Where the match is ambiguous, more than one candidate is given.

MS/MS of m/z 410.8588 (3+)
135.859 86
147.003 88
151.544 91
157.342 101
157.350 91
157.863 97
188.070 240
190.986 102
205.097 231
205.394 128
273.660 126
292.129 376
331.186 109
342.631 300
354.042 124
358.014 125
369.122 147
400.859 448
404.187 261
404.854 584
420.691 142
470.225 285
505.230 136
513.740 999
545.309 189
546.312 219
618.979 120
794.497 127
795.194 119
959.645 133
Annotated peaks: none
Putative IDs: unidentified
Measured neutral mass: 1229.555 Da

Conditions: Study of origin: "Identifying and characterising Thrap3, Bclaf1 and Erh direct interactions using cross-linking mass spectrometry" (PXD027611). Origin (species): Mus musculus. Recorded for this sample: strain: mouse embryonic stem cells; material: nuclear extract; treatment: DSSO cross-linking; extract: anti-ARID1A immunoprecipitation, high-pH reversed-phase fractionated. Digestion: trypsin. The instrument was Orbitrap Fusion Lumos, and the fragmentation method was CID.